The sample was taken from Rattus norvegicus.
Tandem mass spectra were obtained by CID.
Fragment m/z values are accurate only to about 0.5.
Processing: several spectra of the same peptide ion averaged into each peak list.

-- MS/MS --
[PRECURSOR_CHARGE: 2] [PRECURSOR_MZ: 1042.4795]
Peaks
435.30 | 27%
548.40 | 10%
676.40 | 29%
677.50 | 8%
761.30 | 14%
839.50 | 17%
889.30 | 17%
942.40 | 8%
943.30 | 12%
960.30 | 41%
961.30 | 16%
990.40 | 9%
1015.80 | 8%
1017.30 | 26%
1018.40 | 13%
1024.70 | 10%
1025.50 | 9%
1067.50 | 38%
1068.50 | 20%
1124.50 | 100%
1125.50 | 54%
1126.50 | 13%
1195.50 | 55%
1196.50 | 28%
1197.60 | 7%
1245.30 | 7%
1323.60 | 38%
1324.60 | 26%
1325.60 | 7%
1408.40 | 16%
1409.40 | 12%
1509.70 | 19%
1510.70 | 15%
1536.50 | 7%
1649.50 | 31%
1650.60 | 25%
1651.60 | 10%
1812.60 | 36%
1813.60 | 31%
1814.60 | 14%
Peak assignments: 435.30 y3 +YPR; 548.40 y4 +I; 676.40 y5 +Q; 839.50 y6 +Y; 1067.50 y8 +PM; 1124.50 y9 +G; 1195.50 y10 +A; 1323.60 y11 +Q; 1509.70 y12 +W; 761.30 b5; 889.30 b6 +Q; 960.30 b7 +A; 1017.30 b8 +G; 1245.30 b10 +PM; 1408.40 b11 +Y; 1536.50 b12 +Q; 1649.50 b13 +I; 1812.60 b14 +Y; 942.40 b7-H2O; 943.30 b7-NH3; 677.50 y5 iso1; 961.30 b7 iso1; 1018.40 b8 iso1; 1068.50 y8 iso1; 1125.50 y9 iso1; 1196.50 y10 iso1; 1324.60 y11 iso1; 1409.40 b11 iso1; 1510.70 y12 iso1; 1650.60 b13 iso1; 1813.60 b14 iso1
Leading candidate: C[Carbamidomethyl]LDWWQAGPMYQIYPR
Assignment confidence: 0.99
Molecular formula: C97H134N24O24S2; Calculated mass: 2082.9444 Da; Cleavages seen: 10 of 15; Protein: Amino acid transporter heavy chain SLC3A1 (Slc3a1, Q64319); Protein's organism: Rattus norvegicus